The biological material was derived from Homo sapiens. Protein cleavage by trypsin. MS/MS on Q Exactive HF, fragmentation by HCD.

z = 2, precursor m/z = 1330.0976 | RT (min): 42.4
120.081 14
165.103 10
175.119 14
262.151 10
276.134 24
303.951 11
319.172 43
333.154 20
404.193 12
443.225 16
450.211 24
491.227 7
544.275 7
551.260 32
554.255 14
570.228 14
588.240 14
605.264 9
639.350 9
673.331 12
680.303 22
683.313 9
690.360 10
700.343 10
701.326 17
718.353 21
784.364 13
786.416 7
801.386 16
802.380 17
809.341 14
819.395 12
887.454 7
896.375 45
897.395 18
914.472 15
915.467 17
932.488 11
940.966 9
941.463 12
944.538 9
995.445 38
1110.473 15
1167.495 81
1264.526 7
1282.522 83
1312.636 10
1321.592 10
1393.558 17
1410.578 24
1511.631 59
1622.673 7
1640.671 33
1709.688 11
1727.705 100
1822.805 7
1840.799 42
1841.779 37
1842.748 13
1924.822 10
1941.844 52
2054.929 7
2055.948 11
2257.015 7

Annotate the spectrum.
175.12 = y1 | 262.15 = y2 | 319.17 = y3 | 450.21 = y4 | 551.26 = y5 | 680.30 = y6 | 809.34 = y7 | 896.38 = y8 | 995.45 = y9 | 1110.47 = y10 | 1167.50 = y11 | 1282.52 = y12 | 1410.58 = y13 | 1511.63 = y14 | 1640.67 = y15 | 1727.71 = y16 | 1840.80 = y17 | 1941.84 = y18 | 2054.93 = y19 | 276.13 = b2 | 333.15 = b3 | 404.19 = b4 | 491.23 = b5 | 605.26 = b6 | 718.35 = b7 | 819.40 = b8 | 932.49 = b9 | 1264.53 = y12-H2O | 1393.56 = y13-NH3 | 1622.67 = y15-H2O | 1709.69 = y16-H2O | 1924.82 = y18-NH3 | 588.24 = b6-NH3 | 700.34 = b7-H2O | 701.33 = b7-NH3 | 801.39 = b8-H2O | 802.38 = b8-NH3 | 914.47 = b9-H2O | 915.47 = b9-NH3 | 690.36 = a7 | 1321.59 = precursor-NH3++ | 120.08 = F immonium | 2055.95 = y19 13C

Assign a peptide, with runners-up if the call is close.
* FQGASNLTLSETQN[Deamidated]GDVSEETMGSR	very high, 99%

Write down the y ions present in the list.
y1, y2, y3, y4, y5, y6, y7, y8, y9, y10, y11, y12, y13, y14, y15, y16, y17, y18 and y19.

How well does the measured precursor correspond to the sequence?
Taking 1330.0930 as the calculated m/z, the error equals +3.4 ppm.

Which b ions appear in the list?
b2, b3, b4, b5, b6, b7, b8 and b9.

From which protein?
ATP-dependent RNA helicase DDX18 (DDX18, Q9NVP1), residues 27 to 51.